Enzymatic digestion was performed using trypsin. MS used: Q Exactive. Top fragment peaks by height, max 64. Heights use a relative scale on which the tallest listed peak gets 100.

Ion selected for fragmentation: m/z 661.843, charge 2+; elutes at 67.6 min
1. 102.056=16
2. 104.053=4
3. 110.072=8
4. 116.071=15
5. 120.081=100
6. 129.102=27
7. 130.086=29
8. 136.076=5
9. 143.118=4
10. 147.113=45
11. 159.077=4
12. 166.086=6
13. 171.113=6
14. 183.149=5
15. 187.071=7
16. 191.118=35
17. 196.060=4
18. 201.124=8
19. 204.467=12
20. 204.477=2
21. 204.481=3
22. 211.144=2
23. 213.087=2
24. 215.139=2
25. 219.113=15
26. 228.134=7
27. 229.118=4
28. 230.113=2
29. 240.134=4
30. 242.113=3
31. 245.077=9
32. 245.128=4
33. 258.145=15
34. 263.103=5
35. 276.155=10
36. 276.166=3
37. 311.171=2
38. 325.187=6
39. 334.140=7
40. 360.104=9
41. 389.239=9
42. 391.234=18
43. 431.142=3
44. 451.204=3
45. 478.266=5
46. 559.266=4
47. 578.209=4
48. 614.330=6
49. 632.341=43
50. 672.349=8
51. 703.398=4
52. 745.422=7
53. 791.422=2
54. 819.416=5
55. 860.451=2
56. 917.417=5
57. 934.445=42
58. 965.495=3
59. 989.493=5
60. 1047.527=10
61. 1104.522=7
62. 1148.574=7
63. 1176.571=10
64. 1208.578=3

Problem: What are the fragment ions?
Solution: 147.113 is y1; 276.155 is y2; 389.239 is y3; 559.266 is b4; 672.349 is b5; 819.416 is b6; 934.445 is b7; 1047.527 is b8; 1176.571 is b9; 129.102 is y1-H2O; 130.086 is y1-NH3; 258.145 is y2-H2O; 1148.574 is y9-H2O; 917.417 is b7-NH3; 791.422 is a6; 201.124 is internal-DL-CO; 229.118 is internal-DL; 263.103 is internal-FD; 102.056 is imm E; 120.081 is imm F

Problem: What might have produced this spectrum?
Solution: RLC(cam)EIFDLEK (99%)

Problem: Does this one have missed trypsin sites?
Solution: Yes; the enzyme missed 1, after R1.